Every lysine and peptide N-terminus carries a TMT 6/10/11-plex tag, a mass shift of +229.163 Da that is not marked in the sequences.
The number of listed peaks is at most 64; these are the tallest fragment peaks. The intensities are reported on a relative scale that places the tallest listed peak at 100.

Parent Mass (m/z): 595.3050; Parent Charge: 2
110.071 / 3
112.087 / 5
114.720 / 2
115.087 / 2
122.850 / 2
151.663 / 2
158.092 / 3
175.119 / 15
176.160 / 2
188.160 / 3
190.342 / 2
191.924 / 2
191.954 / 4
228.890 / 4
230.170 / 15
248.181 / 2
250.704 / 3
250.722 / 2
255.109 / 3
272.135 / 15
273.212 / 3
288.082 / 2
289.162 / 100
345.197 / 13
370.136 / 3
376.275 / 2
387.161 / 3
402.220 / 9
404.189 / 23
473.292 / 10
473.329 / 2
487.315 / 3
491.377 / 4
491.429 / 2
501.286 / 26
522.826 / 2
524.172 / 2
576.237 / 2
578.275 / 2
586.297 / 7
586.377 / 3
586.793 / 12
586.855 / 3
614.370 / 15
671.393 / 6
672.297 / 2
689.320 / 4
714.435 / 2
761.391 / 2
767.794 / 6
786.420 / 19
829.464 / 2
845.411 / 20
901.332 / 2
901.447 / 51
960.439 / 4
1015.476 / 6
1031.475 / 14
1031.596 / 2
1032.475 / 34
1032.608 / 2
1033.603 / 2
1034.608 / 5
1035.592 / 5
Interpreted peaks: y1 +R = 175.119, y2 +N = 289.162, y3 +D = 404.189, y5 +GD = 576.237, y6 +I = 689.320, y8 +GV = 845.411, b1 +D = 345.197, b2 +G = 402.220, b3 +V = 501.286, b4 +I = 614.370, b5 +G = 671.393, b6 +D = 786.420, b7 +D = 901.447, y1-17 = 158.092, y2-17 = 272.135, y3-17 = 387.161, y6-17 = 672.297, a3 = 473.292, a4 = 586.377, parent-18^2 = 586.297, parent-17^2 = 586.793, GDD internal = 288.082, R-17 immonium = 112.087, intact tag = 230.170
Match: DGVIGDDNR - very strong
Modifications: only the fixed ones
Elemental formula: C45[13C]4H81N14[15N]O19
Calculated mass: 1188.5938 Da
Explained intensity: 71%
Bonds covered: 8 of 8
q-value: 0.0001
Precursor neutral mass: 1188.595 Da
Residues whose order the peaks leave open: none

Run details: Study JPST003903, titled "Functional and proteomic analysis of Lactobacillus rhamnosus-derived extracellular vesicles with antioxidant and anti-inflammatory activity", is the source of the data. Taxonomy: Lacticaseibacillus rhamnosus. Sample details: strain: BS-Pro-8 (KCTC 15876BP); material: bacterial vesicles (extracellular vesicles and cell-derived vesicles, pooled); method: TMT 6-plex, nano-LC C18, Orbitrap Exploris 480; tmt channels: extracellular vesicles and cell-derived vesicles. The protease used was trypsin. Precursors were fragmented using HCD.